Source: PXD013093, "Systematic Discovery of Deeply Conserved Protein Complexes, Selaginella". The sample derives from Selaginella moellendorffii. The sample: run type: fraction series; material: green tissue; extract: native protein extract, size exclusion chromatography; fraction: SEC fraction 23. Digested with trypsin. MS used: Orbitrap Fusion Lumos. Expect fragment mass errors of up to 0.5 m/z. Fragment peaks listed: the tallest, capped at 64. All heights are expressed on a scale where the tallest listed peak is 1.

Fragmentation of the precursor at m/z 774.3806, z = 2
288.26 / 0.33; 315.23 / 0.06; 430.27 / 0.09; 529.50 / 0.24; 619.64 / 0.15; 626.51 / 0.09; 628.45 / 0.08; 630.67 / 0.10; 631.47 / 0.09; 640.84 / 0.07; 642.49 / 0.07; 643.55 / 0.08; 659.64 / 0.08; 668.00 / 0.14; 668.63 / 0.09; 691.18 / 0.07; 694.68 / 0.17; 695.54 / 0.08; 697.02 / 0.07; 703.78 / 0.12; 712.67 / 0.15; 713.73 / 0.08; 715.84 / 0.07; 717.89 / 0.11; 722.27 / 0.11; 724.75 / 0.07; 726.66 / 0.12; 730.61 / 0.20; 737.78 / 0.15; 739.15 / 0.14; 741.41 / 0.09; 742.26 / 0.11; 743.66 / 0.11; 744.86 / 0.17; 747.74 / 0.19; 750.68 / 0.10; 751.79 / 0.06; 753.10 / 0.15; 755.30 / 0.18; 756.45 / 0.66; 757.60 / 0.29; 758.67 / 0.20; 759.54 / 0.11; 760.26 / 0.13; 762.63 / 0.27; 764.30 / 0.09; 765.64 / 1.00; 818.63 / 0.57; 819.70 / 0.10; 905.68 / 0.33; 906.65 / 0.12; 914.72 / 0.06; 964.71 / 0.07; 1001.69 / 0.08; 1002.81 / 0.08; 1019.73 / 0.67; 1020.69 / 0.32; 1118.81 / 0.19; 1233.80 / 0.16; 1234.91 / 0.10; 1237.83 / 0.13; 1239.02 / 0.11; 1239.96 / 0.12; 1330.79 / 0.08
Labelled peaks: y8 818.63; y9 +S 905.68; y10 +N 1019.73; y11 +V 1118.81; y12 +D 1233.80; y13++ +T 668.00; y14++ +A 703.78; y15++ +A 739.15; b4 315.23; b5 +D 430.27; b6 +V 529.50; b7 +N 643.55; b8 +S 730.61; b10 +PS 914.72; b14 1330.79; y10-NH3 1002.81; b7-NH3 626.51; prec-H2O++ 765.64; y8 M+1 819.70; y9 M+1 906.65; y10 M+1 1020.69; y12 M+1 1234.91
Possible identities: {"AAATDVNSPSSSLEAK": "99%"}
Molecular formula: C63H106N18O27
Calculated mass: 1546.7475 Da
Share of listed intensity explained: 46%
Cleavage: one end was not made by the enzyme